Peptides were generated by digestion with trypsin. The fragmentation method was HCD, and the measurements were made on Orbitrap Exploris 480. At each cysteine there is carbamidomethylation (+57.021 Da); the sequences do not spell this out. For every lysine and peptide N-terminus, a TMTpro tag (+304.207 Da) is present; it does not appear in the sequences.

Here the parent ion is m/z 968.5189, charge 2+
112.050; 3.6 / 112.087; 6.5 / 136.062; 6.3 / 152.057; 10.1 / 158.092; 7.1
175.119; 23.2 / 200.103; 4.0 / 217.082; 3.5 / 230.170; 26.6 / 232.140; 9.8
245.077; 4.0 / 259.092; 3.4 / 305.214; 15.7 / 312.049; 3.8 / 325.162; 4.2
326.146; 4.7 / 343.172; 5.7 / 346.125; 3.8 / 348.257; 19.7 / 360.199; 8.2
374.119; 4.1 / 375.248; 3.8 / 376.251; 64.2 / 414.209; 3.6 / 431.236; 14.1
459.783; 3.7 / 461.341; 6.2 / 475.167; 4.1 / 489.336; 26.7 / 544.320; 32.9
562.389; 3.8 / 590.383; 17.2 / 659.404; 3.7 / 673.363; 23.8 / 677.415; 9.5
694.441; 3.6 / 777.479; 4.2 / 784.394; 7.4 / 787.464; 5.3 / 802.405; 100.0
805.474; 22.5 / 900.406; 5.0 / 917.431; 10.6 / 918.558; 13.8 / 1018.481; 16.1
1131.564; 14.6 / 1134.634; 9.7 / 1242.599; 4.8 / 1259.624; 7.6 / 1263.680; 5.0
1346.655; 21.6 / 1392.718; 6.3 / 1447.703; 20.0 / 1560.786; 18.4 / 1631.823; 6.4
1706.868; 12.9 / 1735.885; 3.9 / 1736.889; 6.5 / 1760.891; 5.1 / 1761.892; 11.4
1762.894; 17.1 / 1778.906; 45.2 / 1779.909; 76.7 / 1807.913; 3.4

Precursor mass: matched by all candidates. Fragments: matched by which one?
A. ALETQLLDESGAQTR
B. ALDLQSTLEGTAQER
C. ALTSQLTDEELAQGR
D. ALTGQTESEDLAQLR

(C)
b and y ions with a match: 6 for A, 6 for B, 23 for C and 8 for D.

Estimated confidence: near certain, 99%
Peak assignments: 112.087 -> immonium R-17 | 158.092 -> y1-17 | 175.119 -> y1 | 200.103 -> int(AQ) | 217.082 -> int(TD) | 232.140 -> y2 | 245.077 -> int(DE) | 259.092 -> int(EE) | 305.214 -> intact tag | 343.172 -> y3-17 | 346.125 -> int(TDE) | 348.257 -> a1 | 360.199 -> y3 | 374.119 -> int(DEE) | 376.251 -> b1 | 414.209 -> y4-17 | 431.236 -> y4 | 461.341 -> a2 | 475.167 -> int(TDEE) | 489.336 -> b2 | 544.320 -> y5 | 562.389 -> a3 | 590.383 -> b3 | 659.404 -> b4-18 | 673.363 -> y6 | 677.415 -> b4 | 777.479 -> a5 | 784.394 -> y7-18 | 787.464 -> b5-18 | 802.405 -> y7 | 805.474 -> b5 | 900.406 -> y8-17 | 917.431 -> y8 | 918.558 -> b6 | 1018.481 -> y9 | 1131.564 -> y10 | 1134.634 -> b8 | 1242.599 -> y11-17 | 1259.624 -> y11 | 1263.680 -> b9 | 1346.655 -> y12 | 1392.718 -> b10 | 1447.703 -> y13 | 1560.786 -> y14